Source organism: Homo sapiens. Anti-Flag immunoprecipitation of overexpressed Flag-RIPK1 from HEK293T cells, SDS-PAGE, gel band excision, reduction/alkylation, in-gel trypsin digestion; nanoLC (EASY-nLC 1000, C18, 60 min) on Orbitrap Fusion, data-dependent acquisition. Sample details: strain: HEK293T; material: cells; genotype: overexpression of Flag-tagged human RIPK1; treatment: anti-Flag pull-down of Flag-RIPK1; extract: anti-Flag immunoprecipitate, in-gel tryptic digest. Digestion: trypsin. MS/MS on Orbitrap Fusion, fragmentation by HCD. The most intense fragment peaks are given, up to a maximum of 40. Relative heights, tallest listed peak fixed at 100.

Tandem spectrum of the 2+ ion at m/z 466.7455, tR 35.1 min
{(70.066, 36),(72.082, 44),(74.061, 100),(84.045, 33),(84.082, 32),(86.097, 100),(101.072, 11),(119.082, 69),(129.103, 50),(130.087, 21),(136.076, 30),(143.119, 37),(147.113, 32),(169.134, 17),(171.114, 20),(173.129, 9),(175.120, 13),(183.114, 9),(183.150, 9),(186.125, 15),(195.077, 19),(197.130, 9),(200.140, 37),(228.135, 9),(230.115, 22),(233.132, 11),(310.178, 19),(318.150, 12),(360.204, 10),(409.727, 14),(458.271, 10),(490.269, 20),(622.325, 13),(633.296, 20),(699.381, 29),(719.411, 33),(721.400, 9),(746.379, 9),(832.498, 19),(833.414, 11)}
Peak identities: 72.08: immonium V, 86.10: immonium L/I, 175.12: y1, 633.30: y4, 746.38: y5, 833.41: y6
Suggested sequence: VSLC(+71.04)FHR, probability 70%